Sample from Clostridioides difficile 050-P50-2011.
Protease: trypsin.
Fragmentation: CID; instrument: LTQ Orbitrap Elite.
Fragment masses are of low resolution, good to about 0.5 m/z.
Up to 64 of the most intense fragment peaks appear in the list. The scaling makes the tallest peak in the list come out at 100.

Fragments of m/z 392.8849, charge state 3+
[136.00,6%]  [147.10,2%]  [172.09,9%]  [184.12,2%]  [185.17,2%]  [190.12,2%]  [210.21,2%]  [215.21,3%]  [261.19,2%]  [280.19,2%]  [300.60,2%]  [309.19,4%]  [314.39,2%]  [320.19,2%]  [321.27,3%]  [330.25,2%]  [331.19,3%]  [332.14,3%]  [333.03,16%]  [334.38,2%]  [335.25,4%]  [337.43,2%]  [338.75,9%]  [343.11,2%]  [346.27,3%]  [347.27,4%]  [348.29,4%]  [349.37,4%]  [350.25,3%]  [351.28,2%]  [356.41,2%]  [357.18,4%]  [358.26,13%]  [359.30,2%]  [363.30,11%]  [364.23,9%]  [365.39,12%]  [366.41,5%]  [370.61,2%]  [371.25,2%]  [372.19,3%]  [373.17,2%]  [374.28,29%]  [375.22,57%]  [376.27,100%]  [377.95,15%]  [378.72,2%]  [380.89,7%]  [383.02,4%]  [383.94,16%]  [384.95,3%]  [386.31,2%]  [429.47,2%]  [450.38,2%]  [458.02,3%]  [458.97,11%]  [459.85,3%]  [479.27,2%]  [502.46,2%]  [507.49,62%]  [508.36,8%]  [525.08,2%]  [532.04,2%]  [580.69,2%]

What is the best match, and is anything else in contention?
YPWLKDNLK (0.99)

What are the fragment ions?
338.75 = y8³⁺, 374.28 = y3, 458.97 = y7²⁺, 507.49 = y8²⁺

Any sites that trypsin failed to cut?
1 left uncut: after K5.